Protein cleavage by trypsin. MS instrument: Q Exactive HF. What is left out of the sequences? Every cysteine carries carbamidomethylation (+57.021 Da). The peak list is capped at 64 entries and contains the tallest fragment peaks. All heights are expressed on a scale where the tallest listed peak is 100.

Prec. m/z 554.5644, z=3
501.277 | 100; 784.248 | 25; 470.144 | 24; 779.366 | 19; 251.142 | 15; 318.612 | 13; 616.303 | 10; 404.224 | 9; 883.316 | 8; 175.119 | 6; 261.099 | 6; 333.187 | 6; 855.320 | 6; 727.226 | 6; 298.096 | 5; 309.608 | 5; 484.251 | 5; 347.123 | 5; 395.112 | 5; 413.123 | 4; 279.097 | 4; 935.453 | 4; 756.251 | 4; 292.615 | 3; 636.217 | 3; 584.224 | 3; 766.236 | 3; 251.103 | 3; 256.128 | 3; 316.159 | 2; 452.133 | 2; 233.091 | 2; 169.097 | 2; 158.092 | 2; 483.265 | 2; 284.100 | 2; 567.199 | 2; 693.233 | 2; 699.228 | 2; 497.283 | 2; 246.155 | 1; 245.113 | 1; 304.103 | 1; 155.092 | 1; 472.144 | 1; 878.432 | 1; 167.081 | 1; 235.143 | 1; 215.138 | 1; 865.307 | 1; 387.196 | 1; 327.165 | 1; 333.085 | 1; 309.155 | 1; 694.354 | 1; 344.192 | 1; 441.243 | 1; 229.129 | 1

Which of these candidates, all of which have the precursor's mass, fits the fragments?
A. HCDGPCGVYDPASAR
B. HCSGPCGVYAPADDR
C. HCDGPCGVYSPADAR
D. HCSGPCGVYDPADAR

Answer: A, HCDGPCGVYDPASAR. For the b and y ions, the match counts are 18 for A, 5 for B, 14 for C and 6 for D.

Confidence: 99%
Matched peaks: 175.119 = y1 +R | 246.155 = y2 +A | 333.187 = y3 +S | 404.224 = y4 +A | 501.277 = y5 +P | 251.142 = y5^2 | 616.303 = y6 +D | 779.366 = y7 +Y | 878.432 = y8 +V | 935.453 = y9 +G | 298.096 = b2 +HC | 413.123 = b3 +D | 470.144 = b4 +G | 567.199 = b5 +P | 284.100 = b5^2 | 727.226 = b6 +C | 784.248 = b7 +G | 883.316 = b8 +V | 158.092 = y1-17 | 229.129 = y2-17 | 316.159 = y3-17 | 387.196 = y4-17 | 483.265 = y5-18 | 484.251 = y5-17 | 395.112 = b3-18 | 452.133 = b4-18 | 766.236 = b7-18 | 865.307 = b8-18 | 699.228 = a6 | 756.251 = a7 | 855.320 = a8 | 169.097 = internal PA | 251.103 = internal YD-28 | 256.128 = internal PAS | 279.097 = internal YD | 327.165 = internal PASA | 333.085 = internal CDG